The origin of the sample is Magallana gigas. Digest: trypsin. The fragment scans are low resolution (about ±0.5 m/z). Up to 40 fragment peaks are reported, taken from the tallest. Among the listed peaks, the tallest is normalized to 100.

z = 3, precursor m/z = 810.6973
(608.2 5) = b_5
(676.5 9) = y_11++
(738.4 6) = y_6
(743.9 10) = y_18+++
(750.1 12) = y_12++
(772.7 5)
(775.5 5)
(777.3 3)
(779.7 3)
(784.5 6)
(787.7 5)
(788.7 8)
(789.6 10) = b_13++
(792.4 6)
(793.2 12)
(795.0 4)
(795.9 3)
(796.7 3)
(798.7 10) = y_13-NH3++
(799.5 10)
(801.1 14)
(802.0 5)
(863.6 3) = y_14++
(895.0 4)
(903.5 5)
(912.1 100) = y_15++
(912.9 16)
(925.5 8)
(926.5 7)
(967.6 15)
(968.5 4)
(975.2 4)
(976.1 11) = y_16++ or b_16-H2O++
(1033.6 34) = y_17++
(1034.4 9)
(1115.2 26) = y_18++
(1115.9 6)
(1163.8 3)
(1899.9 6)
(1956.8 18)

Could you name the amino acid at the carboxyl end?
R, that is, arginine.

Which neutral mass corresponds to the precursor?
Computed: 2429.070 Da. Method: (m/z − 1.00728) × 3.

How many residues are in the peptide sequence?
It has 20 residues.

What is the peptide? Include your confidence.
#1 NSYDQPLNFNC[Carbamidomethyl]HSDLYSISR (0.99)